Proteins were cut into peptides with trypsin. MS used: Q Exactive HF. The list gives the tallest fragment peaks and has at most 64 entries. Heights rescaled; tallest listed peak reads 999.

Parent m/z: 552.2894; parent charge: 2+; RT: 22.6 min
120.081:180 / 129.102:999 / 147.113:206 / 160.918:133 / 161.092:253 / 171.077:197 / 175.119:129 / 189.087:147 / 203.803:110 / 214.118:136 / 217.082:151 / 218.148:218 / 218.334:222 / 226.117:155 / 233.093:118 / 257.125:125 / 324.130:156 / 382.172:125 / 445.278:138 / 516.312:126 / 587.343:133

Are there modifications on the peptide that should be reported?
No, there is none to report.

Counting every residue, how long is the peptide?
11 amino acid residues.

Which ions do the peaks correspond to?
147.11: y(1)
218.15: y(2)
445.28: y(4)
516.31: y(5)
587.34: y(6)
189.09: b(2)
129.10: y(1)-H2O
171.08: b(2)-H2O
161.09: a(2)
214.12: AAA internal
257.13: AAN internal

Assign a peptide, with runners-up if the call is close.
TSEQAAANIAK (confidence 0.99)

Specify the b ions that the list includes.
b2.

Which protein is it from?
Transglycosylase SLT domain-containing protein (Aud_004937, A0A8E0UWL1, Aspergillus udagawae), residues 63 to 73; the same sequence is also encoded elsewhere (other genes: 5).